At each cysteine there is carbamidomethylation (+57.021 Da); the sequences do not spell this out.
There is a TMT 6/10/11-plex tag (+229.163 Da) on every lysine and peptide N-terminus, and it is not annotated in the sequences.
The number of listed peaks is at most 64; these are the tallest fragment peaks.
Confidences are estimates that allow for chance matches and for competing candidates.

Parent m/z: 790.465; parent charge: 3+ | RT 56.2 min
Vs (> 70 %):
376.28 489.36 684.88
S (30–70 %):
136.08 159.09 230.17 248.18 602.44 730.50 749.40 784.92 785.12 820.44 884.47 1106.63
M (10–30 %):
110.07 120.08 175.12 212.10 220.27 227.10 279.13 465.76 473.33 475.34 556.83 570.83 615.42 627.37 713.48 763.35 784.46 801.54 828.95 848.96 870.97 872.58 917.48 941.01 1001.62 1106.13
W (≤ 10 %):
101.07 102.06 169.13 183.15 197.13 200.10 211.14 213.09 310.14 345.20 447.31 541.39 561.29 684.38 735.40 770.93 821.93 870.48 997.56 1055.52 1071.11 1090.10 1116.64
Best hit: DD[-18.0106]MKPILDEAAQIIK
Probability: 0.80
Could also be: D[-18.0106]DMKPILDEAAQIIK, probability 0.05
These differ only in where the modification sits.
Neutral mass: 2368.373 Da
Marked peaks, taking the likeliest candidate:
| m/z | ion |
|---|---|
| 101.07 | Q immonium |
| 102.06 | E immonium |
| 183.15 | internal PI-CO |
| 200.10 | internal AQ |
| 211.14 | internal PI |
| 230.17 | whole tag |
| 345.20 | b1 |
| 376.28 | y1 |
| 465.76 | b4 2+ |
| 489.36 | y2 |
| 570.83 | b6 2+ |
| 602.44 | y3 |
| 627.37 | b7 2+ |
| 684.88 | b8 2+ |
| 713.48 | y4-NH3 |
| 730.50 | y4 |
| 749.40 | b9 2+ |
| 784.46 | parent-H2O 3+ |
| 784.92 | b10 2+ |
| 801.54 | y5 |
| 820.44 | b11 2+ |
| 872.58 | y6 |
| 884.47 | b12 2+ |
| 941.01 | b13 2+ |
| 997.56 | b14 2+ |
| 1001.62 | y7 |
| 1116.64 | y8 |

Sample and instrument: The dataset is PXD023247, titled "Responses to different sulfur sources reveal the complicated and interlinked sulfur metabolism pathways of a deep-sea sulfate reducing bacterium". Derived from Oceanidesulfovibrio marinus. The proteins underwent trypsin digestion. Acquisition: HCD on Q Exactive Plus.